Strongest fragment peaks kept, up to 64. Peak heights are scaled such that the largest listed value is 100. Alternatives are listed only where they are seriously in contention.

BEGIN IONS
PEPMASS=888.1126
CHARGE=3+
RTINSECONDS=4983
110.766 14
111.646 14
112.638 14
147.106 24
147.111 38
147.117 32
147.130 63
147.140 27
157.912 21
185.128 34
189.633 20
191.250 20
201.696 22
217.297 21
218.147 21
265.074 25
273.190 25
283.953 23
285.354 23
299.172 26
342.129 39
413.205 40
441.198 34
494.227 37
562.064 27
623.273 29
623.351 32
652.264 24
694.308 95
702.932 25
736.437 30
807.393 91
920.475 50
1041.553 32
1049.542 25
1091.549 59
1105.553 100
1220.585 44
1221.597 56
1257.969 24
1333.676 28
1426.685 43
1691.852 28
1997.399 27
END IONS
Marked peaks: y1 = 147.11, b2 = 185.13, internal-AQV = 299.17, y4 = 494.23, y5 = 623.27, b7-H2O = 623.35, y6 = 694.31, b8-H2O = 736.44, y7 = 807.39, y8 = 920.48, y10-CH4SO = 1041.55, y10 = 1105.55, b15-H2O = 1426.69
Proposed sequence: AIAQVGTISANSDESIGQIIAEAM(ox)EK
Estimated confidence: 90%
Mods: oxidation on M24; Chemical formula: C111H188N30O43S; Explained intensity: 42%; Bonds covered: 8 of 25; Residues the ladder does not order: A1-I2, A3-I16, G17-Q18, A23-E25

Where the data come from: Digested with trypsin.